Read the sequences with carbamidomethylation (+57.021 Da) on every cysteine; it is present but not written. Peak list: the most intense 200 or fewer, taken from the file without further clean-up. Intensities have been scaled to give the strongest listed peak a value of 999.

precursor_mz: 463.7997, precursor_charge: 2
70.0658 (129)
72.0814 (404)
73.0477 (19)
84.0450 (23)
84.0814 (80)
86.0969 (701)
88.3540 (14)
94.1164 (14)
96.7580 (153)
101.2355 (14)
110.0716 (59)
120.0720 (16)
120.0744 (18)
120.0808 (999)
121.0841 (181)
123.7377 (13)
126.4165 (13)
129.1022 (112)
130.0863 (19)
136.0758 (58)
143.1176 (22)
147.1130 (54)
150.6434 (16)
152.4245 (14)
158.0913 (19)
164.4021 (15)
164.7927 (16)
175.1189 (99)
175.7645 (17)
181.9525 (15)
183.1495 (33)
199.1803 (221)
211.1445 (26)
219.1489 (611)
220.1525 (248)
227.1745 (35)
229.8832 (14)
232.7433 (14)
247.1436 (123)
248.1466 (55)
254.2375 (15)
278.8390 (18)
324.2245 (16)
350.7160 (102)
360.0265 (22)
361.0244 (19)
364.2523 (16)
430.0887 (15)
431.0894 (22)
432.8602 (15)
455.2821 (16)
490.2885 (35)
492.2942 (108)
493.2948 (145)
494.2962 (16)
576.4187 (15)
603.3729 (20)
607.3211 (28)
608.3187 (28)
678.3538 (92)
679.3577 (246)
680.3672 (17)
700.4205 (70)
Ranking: {"ILPLLTEK": 0.90}
PTMs: none
Theoretical neutral mass: 925.5848 Da
Error: +0.0 ppm
Explained intensity: 28%
Source protein: Exportin-2 (TRIADDRAFT_29181, B3S4T6)
Residues: 479-486
Order not shown by the fragments: L5-E7
What each peak is: 70.0658 is P immonium, 84.0450 is E-H2O immonium, 84.0814 is K-NH3 immonium, 86.0969 is L/I immonium, 129.1022 is y(1)-H2O, 130.0863 is y(1)-NH3, 147.1130 is y(1), 199.1803 is a(2), 227.1745 is b(2), 324.2245 is b(3), 350.7160 is y(6)++, 455.2821 is parent-NH3++, 490.2885 is y(4), 603.3729 is y(5), 700.4205 is y(6)

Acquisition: The sample material stems from Trichoplax sp. H2. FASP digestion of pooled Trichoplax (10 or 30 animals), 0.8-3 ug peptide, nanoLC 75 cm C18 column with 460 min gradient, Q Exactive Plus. Sample conditions: material: whole animals. Digested with trypsin. The fragments were produced by HCD.